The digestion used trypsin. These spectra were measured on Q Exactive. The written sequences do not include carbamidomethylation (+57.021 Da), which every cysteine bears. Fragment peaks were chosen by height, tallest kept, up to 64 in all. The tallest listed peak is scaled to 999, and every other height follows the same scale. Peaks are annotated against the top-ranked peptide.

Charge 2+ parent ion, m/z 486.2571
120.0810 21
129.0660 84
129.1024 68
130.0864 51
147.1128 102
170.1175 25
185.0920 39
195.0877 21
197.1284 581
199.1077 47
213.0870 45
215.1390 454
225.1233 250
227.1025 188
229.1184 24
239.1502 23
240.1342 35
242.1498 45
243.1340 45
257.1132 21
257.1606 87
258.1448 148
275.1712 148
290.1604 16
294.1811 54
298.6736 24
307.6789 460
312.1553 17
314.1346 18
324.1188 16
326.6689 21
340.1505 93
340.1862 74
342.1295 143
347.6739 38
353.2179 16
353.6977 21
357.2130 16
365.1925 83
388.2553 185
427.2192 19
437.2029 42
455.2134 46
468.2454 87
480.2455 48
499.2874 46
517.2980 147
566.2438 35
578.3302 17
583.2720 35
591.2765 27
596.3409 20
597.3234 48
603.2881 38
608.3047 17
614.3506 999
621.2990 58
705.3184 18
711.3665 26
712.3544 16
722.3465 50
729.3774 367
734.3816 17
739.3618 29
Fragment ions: 129.1024 (y1-H2O) | 130.0864 (y1-NH3) | 147.1128 (y1) | 185.0920 (int(DP-CO)) | 199.1077 (int(PE-CO)) | 213.0870 (int(DP)) | 215.1390 (a2) | 225.1233 (b2-H2O) | 227.1025 (int(PE)) | 229.1184 (int(ID)) | 242.1498 (int(IQ)) | 243.1340 (b2) | 257.1606 (y2-H2O) | 258.1448 (y2-NH3) | 275.1712 (y2) | 298.6736 (y5-H2O(2+)) | 307.6789 (y5(2+)) | 324.1188 (int(DPE-H2O)) | 340.1505 (b3-H2O) | 340.1862 (int(PEI)) | 342.1295 (int(DPE)) | 365.1925 (y6(2+)) | 388.2553 (y3) | 427.2192 (a4) | 437.2029 (b4-H2O) | 455.2134 (b4) | 468.2454 (int(PEIQ)) | 499.2874 (y4-H2O) | 517.2980 (y4) | 566.2438 (b5-H2O) | 596.3409 (y5-H2O) | 597.3234 (y5-NH3) | 614.3506 (y5) | 711.3665 (y6-H2O) | 712.3544 (y6-NH3) | 729.3774 (y6)
Candidates, best first:
1) EIDPEIQK [50%]
2) ELDPEIQK [50%]
These differ only by I and L, which have the same mass.